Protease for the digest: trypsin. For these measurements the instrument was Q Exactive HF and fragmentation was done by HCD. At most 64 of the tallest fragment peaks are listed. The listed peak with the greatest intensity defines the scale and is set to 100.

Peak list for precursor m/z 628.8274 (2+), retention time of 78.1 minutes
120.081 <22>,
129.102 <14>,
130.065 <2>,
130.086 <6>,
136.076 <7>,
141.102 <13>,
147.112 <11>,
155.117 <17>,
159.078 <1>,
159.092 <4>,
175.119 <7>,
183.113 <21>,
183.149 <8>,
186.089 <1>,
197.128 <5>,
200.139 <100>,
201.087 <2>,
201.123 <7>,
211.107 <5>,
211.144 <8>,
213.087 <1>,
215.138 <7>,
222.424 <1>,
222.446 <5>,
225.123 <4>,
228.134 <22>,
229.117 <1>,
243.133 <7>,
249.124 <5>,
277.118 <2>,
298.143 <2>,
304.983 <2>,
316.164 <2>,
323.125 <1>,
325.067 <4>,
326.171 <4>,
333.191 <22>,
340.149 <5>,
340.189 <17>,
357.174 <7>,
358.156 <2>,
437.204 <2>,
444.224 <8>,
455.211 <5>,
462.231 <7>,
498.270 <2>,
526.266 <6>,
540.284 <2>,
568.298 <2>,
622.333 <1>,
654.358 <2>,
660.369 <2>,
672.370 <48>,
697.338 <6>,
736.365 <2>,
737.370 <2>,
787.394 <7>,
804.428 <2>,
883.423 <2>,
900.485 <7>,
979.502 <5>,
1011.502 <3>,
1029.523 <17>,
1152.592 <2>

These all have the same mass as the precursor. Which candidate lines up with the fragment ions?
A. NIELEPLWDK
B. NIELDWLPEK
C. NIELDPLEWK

Candidate C, NIELDPLEWK. b and y ions matched to peaks: 6 for A, 7 for B and 9 for C.

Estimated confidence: firm
Marked peaks: 200.139 a2, 672.370 y5, 228.134 b2, 333.191 y2, 340.189 int PLE, 1029.523 y8, 129.102 y1-H2O, 147.112 y1, 211.144 int PL, 183.149 int PL-CO, 444.224 y3-H2O, 900.485 y7, 357.174 b3, 201.123 int LD-CO, 462.231 y3, 787.394 y6, 243.133 int IE, 215.138 int IE-CO, 526.266 int PLEW, 130.086 y1-NH3, 340.149 b3-NH3, 211.107 b2-NH3, 455.211 int ELDP, 159.092 immonium W, 326.171 int LDP, 225.123 int IE-H2O, 654.358 y5-H2O, 316.164 y2-NH3, 229.117 int LD, 213.087 int DP